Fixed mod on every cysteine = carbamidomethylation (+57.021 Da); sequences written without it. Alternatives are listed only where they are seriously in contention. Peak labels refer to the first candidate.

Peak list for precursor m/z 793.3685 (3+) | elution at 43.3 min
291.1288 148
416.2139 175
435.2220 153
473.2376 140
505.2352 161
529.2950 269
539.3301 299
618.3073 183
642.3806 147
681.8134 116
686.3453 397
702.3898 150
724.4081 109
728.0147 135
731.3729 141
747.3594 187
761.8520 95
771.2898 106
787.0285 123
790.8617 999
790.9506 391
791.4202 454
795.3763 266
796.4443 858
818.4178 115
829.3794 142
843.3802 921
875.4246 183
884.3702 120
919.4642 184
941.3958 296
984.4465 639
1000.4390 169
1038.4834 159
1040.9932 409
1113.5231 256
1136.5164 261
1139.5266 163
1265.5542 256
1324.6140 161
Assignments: 941.3958 (b10), 747.3594 (y6), 875.4246 (y7), 1139.5266 (y9), 505.2352 (y4), 1324.6140 (y11), 1038.4834 (y8), 884.3702 (b9), 771.2898 (b8)
Call: SSHASDDALGIGQTYQEISNER - highly likely, 90%
Calculated monoisotopic mass: 2377.0782 Da
Matched intensity: 14%
Bonds covered: 9 of 21
Neutral mass: 2377.084 Da

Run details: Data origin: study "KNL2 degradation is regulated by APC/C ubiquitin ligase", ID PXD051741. The sample was sourced from Arabidopsis thaliana. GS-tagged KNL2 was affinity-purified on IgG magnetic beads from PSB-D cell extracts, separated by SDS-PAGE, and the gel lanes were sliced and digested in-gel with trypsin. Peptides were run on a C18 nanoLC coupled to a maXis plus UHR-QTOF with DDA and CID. Enzyme: trypsin. Measurements were performed with maXis as the instrument.